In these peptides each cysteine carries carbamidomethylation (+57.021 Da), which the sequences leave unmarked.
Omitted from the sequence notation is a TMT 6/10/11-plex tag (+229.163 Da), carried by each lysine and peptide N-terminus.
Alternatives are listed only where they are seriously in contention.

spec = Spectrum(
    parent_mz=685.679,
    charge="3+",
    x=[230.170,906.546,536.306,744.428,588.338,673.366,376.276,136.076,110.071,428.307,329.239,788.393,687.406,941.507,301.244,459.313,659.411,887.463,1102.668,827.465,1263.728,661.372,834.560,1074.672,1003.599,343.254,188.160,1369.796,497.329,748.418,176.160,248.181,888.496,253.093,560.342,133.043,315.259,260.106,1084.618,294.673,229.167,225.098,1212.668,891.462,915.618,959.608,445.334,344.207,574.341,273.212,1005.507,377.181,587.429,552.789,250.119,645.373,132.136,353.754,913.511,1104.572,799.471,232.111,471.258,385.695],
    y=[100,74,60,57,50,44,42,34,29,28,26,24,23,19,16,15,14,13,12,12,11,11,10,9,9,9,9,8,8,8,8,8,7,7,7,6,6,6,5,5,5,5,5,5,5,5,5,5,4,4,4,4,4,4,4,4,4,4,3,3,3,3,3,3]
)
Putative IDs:
1. VVCVGM(ox)NYVDHCK (confidence 99%)
PTMs: oxidation on M6 | Elemental formula: C82[13C]8H145N21[15N]2O25S3 | Calculated mass: 2054.0153 Da | Bonds covered: 12 of 12 | Measured neutral mass: 2054.015 Da | Order not shown by the fragments: none
Peak annotations: 110.071: Imm-H, 133.043: Imm-C(cam), 136.076: Imm-Y, 225.098: internal DH-CO, 230.170: whole tag, 232.111: internal VC-CO, 253.093: internal DH, 260.106: internal VC, 301.244: a1, 329.239: b1, 376.276: y1, 377.181: internal NYV, 385.695: y4-H2O++, 428.307: b2, 536.306: y2, 560.342: a3, 588.338: b3, 659.411: a4, 673.366: y3, 687.406: b4, 744.428: b5, 788.393: y4, 827.465: b6-CH4SO, 887.463: y5, 891.462: b6, 941.507: b7-CH4SO, 1005.507: b7, 1104.572: b8-CH4SO

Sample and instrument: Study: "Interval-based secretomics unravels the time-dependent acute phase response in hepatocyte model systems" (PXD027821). Sampled organism(s): Homo sapiens. Conditions of this sample: material: secretome (cell culture supernatant). The digesting enzyme was trypsin. Data acquired on Q Exactive.